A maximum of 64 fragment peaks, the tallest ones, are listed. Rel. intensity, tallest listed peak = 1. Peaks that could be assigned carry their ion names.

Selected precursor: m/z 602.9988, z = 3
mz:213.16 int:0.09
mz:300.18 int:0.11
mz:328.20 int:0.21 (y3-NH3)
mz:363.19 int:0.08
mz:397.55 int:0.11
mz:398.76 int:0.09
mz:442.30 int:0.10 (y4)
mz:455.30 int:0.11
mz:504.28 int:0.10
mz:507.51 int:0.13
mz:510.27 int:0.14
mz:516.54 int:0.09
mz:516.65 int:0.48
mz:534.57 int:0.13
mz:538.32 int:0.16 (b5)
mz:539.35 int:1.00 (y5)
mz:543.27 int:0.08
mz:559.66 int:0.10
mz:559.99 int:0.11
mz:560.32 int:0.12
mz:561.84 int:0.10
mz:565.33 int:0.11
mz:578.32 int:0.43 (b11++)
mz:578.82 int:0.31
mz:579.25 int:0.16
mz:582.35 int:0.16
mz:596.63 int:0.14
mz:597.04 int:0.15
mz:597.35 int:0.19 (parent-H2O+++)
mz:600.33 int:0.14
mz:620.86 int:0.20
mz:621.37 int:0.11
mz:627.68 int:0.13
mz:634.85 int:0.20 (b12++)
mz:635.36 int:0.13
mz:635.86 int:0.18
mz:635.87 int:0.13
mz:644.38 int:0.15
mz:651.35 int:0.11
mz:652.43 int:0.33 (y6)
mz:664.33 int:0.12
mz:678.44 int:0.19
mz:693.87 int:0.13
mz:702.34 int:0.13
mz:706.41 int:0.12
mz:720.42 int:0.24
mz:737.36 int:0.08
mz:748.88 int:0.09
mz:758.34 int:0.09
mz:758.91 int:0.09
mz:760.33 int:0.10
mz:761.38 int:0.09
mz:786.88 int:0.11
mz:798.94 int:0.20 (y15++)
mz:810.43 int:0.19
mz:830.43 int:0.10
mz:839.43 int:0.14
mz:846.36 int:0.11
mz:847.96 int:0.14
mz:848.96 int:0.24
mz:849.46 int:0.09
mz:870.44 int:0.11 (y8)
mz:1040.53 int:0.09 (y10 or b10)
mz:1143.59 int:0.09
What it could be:
#1 IPNNVKTAVCDIPPRGL (50%)
#2 LPNNVKTAVCDIPPRGL (50%)
The I/L forms fit the peaks equally well.
Measured neutral mass: 1805.975 Da

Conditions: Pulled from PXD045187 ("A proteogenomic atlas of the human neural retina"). The biological source of the sample is Homo sapiens. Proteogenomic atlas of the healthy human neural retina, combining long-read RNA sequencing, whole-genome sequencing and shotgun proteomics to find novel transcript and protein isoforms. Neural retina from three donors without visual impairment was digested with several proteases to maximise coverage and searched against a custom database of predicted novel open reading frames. Conditions of this sample: material: neural retina; clinical group: healthy (no visual impairment). Digestion: chymotrypsin. The instrument in this experiment was timsTOF Pro 2. Fragment m/z values are accurate only to about 0.5.